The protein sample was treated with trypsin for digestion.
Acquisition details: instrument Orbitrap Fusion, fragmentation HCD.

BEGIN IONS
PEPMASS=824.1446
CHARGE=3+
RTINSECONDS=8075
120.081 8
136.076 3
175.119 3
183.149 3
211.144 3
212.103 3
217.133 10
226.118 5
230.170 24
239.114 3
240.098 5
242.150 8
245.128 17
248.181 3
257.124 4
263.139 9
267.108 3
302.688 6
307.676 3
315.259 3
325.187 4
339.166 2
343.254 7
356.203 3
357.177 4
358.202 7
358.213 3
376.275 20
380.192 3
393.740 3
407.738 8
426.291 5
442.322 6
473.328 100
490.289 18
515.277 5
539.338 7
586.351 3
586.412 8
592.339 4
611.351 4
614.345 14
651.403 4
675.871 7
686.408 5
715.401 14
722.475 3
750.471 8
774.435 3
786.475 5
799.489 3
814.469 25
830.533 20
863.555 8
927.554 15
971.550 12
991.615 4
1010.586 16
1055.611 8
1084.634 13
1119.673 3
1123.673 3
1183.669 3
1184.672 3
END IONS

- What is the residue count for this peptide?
  A total of 18 residues.

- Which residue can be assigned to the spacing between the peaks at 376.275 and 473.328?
  The observed gap, 97.053, agrees with the residue mass of proline (P), 97.053.

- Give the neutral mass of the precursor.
  Take the m/z, subtract 1.00728, multiply what remains by 3, and you get 2469.412 Da.

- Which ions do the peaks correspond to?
  376.28 (y1 +K[+229.1629]) | 473.33 (y2 +P) | 586.41 (y3 +I) | 830.53 (y5 +PF) | 343.25 (b1 +[+229.1629]-L) | 490.29 (b2 +M[+15.9949]) | 715.40 (b4 +PQ) | 814.47 (b5 +V) | 927.55 (b6 +L) | 1055.61 (b7 +Q) | 1183.67 (b8 +Q) | 426.29 (b2-CH4SO) | 651.40 (b4-CH4SO) | 750.47 (b5-CH4SO) | 863.56 (b6-CH4SO) | 991.62 (b7-CH4SO) | 1119.67 (b8-CH4SO) | 315.26 (a1) | 786.48 (a5) | 183.15 (internal IP-CO) | 211.14 (internal IP) | 217.13 (internal PF-CO) | 226.12 (internal PQ) | 242.15 (internal LQ) | 245.13 (internal PF) | 257.12 (internal QQ) | 325.19 (internal PQV) | 357.18 (internal QLD) | 358.21 (internal PFI) | 120.08 (immonium F) | 230.17 (whole tag) | 1184.67 (b8 isotope)

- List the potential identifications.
  [+229.1629]-LM[+15.9949]PQVLQQLDAGTPFIPK[+229.1629]
Reliability: 0.99

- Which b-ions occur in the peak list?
  b1, b2, b4, b5, b6, b7 and b8.

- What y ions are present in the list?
  y1, y2, y3 and y5.